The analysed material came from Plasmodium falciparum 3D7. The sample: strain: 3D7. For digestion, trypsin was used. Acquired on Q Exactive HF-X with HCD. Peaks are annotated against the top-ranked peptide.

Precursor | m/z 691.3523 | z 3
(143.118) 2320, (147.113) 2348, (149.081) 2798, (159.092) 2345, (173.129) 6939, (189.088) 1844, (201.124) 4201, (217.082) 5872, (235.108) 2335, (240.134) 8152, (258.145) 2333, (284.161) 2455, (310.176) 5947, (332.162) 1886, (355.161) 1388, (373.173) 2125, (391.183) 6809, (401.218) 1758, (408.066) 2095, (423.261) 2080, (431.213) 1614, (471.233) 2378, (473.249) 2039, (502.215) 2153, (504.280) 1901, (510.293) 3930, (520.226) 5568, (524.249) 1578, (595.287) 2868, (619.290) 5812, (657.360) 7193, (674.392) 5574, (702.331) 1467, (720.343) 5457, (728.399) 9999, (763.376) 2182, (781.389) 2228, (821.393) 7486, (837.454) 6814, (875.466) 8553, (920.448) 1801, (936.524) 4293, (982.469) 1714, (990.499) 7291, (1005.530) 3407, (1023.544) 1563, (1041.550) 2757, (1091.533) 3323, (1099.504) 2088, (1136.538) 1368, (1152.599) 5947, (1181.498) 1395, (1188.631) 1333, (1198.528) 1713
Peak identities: 373.17 is y3-H2O, 391.18 is y3, 431.21 is int. EVTT, 502.22 is y4-H2O, 504.28 is b4, 520.23 is y4, 619.29 is y5, 657.36 is b6-NH3, 674.39 is b6, 702.33 is y6-H2O, 720.34 is y6, 821.39 is y7, 837.45 is b7, 920.45 is y8, 936.52 is b8, 1005.53 is b9-H2O, 1023.54 is b9, 1136.54 is y10, 1152.60 is b10
Possible identities:
1. KFLDGIYVSEVTTVEKDE, probability 99%
Mods: none
Molecular formula: C93H146N20O33
Calculated monoisotopic mass: 2071.0361 Da
Precursor mass error: -0.5 ppm
Share of listed intensity explained: 40%
Bonds covered: 11 of 17
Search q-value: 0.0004
Source protein: 60S ribosomal protein L6, putative (PF3D7_1323100, Q8IE85)
Protein positions: 173-190
Residues the ladder does not order: K1-D4, G5-I6, K16-E18